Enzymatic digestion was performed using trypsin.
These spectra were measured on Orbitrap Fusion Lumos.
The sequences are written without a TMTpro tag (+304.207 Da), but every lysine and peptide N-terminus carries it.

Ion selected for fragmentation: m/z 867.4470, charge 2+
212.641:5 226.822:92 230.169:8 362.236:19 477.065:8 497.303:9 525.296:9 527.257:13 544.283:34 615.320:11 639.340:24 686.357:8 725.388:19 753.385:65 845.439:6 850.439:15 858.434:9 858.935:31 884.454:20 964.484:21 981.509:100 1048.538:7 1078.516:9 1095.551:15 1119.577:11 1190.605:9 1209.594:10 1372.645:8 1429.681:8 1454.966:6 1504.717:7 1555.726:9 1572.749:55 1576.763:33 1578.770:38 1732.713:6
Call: GYNNPPTAAPGNTR (99%)
Modified residues: only the fixed ones; Elemental formula: C68[13C]7H117N21[15N]2O24; Calculated monoisotopic mass: 1732.8817 Da; Intensity explained: 63%; Cleavages seen: 8 of 13; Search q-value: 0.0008; Cleavage: one end was not made by the enzyme
Assignments: 362.236 -> b1; 497.303 -> a2; 525.296 -> b2; 527.257 -> y5-NH3; 544.283 -> y5; 615.320 -> y6; 639.340 -> b3; 686.357 -> y7; 725.388 -> a4; 753.385 -> b4; 850.439 -> b5; 858.434 -> precursor-H2O^2; 858.935 -> precursor-NH3^2; 884.454 -> y9; 964.484 -> y10-NH3; 981.509 -> y10; 1048.538 -> b7; 1078.516 -> y11-NH3; 1095.551 -> y11; 1119.577 -> b8; 1190.605 -> b9; 1209.594 -> y12; 1372.645 -> y13